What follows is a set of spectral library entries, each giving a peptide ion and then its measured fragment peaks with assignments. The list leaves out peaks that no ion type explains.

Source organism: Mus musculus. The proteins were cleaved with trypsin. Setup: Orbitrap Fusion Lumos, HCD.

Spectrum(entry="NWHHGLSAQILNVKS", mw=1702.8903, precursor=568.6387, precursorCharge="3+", data={228.135: (190, "int. LN"), 228.168: (164, "int. VK"), 234.144: (398, "y2"), 273.133: (260, "a2"), 341.217: (188, "int. ILN"), 373.180: (141, "b6^2"), 407.690: (269, "b7-H2O^2"), 416.694: (239, "b7^2"), 443.209: (207, "b8-H2O^2"), 447.257: (332, "y4"), 452.216: (218, "b8^2"), 507.733: (149, "b9-NH3^2"), 516.244: (999, "b9^2"), 560.338: (688, "y5"), 572.785: (394, "b10^2"), 629.328: (134, "b11^2"), 629.827: (155, "b11^2+i"), 632.268: (193, "b5"), 673.425: (488, "y6"), 686.346: (186, "b12^2"), 702.394: (139, "y13^2"), 745.353: (214, "b6"), 784.458: (208, "y7-NH3"), 801.481: (255, "y7"), 814.369: (132, "b7-H2O"), 885.409: (174, "b8-H2O"), 903.424: (239, "b8"), 959.552: (170, "y9"), 1031.478: (417, "b9")})
Assignment confidence: 99%

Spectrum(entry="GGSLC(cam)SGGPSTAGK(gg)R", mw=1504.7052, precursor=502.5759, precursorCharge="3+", data={202.082: (364, "b3"), 415.728: (470, "y7^2"), 444.247: (389, "y8^2"), 474.280: (851, "y3"), 516.268: (417, "y10^2"), 545.316: (999, "y4"), 646.363: (877, "y5"), 658.271: (363, "b8-H2O"), 733.391: (556, "y6"), 944.489: (353, "y9")})
Assignment confidence: 99%